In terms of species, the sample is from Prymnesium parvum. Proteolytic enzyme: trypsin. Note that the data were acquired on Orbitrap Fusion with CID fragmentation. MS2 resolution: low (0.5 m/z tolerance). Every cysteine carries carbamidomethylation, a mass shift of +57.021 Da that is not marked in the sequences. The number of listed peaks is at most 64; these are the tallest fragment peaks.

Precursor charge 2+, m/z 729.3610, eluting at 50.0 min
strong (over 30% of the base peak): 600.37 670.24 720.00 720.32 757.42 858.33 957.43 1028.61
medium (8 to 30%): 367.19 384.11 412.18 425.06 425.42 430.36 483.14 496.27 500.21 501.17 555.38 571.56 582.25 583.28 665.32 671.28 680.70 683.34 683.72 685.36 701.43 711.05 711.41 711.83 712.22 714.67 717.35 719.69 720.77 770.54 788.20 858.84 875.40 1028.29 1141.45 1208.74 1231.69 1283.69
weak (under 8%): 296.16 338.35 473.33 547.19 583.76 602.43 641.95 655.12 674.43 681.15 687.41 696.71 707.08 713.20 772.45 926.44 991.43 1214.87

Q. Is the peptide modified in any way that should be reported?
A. No, none.

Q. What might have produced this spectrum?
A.
* TSGALAVTSSSASYR: 99%

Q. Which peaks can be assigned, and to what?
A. y_2+ (338.35), b_5-H2O+ (412.18), y_3+ (425.42), b_5+ (430.36), a_6+ (473.33), b_6-H2O+ (483.14), y_4+ (496.27), b_6+ (501.17), y_11++ (571.56), b_7-H2O+ (582.25), y_5+ (583.28), b_7+ (600.37), y_6+ (670.24), y_6+ M+1 (671.28), b_8-H2O+ (683.34), b_8+ (701.43), p-H2O++ (720.32), y_7+ (757.42), b_9-H2O+ (770.54), y_8+ (858.33), b_10+ (875.40), y_9+ (957.43), y_10+ (1028.61), y_11+ (1141.45), b_14+ (1283.69)

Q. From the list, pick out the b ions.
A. b5, b6, b7, b8, b10 and b14.

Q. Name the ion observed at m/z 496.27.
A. m/z 496.27 is assigned as y_4+, that is, the last 4 residues (ASYR), charge 1+.

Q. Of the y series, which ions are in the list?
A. y2, y3, y4, y5, y6, y7, y8, y9, y10 and y11.